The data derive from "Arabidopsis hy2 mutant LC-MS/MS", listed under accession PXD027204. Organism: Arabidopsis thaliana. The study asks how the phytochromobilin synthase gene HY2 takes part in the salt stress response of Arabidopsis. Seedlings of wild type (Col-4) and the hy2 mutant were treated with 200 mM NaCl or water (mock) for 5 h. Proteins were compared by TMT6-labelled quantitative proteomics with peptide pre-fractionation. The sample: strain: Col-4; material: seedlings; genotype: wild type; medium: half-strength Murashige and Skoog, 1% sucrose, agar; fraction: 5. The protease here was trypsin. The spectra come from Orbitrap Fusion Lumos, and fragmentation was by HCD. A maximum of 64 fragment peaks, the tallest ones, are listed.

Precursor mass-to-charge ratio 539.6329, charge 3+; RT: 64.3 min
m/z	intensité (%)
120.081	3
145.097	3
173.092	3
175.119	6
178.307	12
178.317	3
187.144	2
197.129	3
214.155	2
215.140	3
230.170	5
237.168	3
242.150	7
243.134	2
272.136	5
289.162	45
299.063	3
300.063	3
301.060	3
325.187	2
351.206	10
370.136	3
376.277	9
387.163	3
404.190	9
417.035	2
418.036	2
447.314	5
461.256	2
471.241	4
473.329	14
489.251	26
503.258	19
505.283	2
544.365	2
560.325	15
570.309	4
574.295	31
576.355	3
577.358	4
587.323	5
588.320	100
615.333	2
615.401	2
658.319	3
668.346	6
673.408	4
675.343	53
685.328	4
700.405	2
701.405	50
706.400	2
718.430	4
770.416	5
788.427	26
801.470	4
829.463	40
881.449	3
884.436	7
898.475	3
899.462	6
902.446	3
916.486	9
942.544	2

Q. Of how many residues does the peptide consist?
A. Peptide length = 13 residues.

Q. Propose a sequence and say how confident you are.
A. (+229.16)-DGSVLQLTAVDNR
Est. probability: 0.99
Other contenders: none close

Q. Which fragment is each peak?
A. b(4) (588.320), y(6) (675.343), b(5) (701.405), y(2) (289.162), b(6) (829.463), y(5) (574.295), y(7) (788.427), b(3) (489.251), y(4) (503.258), a(4) (560.325), y(8) (916.486), y(3) (404.190), int LQ (242.150), y(8)-NH3 (899.462), y(1) (175.119), y(2)-NH3 (272.136), y(7)-H2O (770.416), whole tag (230.170), a(5) (673.408), a(6) (801.470), b(4)-H2O (570.309), b(3)-H2O (471.241), int LT (215.140), y(8)-H2O (898.475), int TA (173.092), int LT-H2O (197.129), int TA-CO (145.097), y(6)-NH3 (658.319), y(3)-NH3 (387.163), int LQ-CO (214.155), b(7) (942.544), int LT-CO (187.144), a(3) (461.256)

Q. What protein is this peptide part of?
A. ATP-dependent zinc metalloprotease FTSH 5, chloroplastic (FTSH5, Q9FH02), residues 146 to 158 (shared; other genes: 3).

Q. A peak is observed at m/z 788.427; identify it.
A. It is y(7) at m/z 788.427: the last 7 residues (LTAVDNR), charge 1+.

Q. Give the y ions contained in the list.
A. y1, y2, y3, y4, y5, y6, y7 and y8.

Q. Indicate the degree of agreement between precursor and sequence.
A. The expected m/z is 539.6317, making the error +2.2 ppm.